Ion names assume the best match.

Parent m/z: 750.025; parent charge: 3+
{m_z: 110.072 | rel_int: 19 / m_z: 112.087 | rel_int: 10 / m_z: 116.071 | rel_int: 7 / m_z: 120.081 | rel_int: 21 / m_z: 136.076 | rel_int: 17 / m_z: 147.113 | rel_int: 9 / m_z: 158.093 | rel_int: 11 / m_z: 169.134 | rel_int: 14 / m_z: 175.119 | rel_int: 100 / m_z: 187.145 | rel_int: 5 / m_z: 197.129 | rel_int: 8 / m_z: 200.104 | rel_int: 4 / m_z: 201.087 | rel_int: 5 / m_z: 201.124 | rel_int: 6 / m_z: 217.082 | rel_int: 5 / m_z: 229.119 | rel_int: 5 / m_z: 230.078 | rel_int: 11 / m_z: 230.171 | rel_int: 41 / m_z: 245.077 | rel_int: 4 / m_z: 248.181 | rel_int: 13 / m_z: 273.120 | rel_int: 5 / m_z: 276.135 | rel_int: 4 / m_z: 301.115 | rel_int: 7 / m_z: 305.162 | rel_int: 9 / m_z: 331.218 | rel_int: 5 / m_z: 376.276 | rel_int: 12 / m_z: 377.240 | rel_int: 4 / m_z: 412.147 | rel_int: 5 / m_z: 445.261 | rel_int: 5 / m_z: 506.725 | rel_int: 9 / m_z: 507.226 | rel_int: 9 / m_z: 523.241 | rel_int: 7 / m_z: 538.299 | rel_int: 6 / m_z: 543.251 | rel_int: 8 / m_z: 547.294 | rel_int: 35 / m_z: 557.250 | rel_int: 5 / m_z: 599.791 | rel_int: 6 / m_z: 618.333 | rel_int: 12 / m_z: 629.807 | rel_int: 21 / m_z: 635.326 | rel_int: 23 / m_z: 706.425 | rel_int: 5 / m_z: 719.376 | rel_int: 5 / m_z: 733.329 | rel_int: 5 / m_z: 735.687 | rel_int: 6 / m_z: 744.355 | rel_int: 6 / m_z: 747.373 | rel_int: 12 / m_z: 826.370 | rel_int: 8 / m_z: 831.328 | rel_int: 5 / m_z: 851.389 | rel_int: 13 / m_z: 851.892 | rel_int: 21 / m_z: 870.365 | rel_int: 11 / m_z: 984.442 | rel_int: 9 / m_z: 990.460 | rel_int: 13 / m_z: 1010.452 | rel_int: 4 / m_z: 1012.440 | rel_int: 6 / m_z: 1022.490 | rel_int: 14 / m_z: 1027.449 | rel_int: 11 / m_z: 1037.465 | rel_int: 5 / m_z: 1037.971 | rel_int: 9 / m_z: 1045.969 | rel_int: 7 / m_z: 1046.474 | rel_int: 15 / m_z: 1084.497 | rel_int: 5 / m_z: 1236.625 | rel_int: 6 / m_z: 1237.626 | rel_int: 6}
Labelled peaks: {"y1": 175.119, "cleaved tag": 230.171, "b3": 547.294, "y16^2 M+1": 851.892, "immonium F": 120.081, "y10": 1022.490, "y16^2": 851.389, "b4": 618.333, "b5": 747.373, "y1-17": 158.093, "immonium R-17": 112.087, "a7": 984.442, "y8": 826.370, "y12 M+1": 1237.626, "y12": 1236.625, "parent-17^3": 744.355, "b7": 1012.440, "y2-17": 273.120, "b1": 331.218, "a5": 719.376}
Call: [+229.1629]-TTDAEQDTIPVSGSTGFDR plus a sodium ion in place of a proton (+21.982 Da), site not determined
Est. probability: 0.40
Not ruled out: none of these (0.60)
Measured neutral mass: 2247.053 Da

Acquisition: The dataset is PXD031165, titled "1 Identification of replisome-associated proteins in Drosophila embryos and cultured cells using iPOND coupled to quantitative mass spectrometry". The sample material stems from Drosophila melanogaster. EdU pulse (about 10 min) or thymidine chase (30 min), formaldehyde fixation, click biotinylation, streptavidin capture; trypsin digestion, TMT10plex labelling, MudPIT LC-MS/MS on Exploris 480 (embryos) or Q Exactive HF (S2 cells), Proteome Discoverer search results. Sample details: extract: iPOND streptavidin pull-down of EdU-labelled nascent chromatin; multiplexed conditions: EdU pulse and thymidine chase replicates. Proteolysis was carried out with trypsin. Ion dissociation was performed by HCD.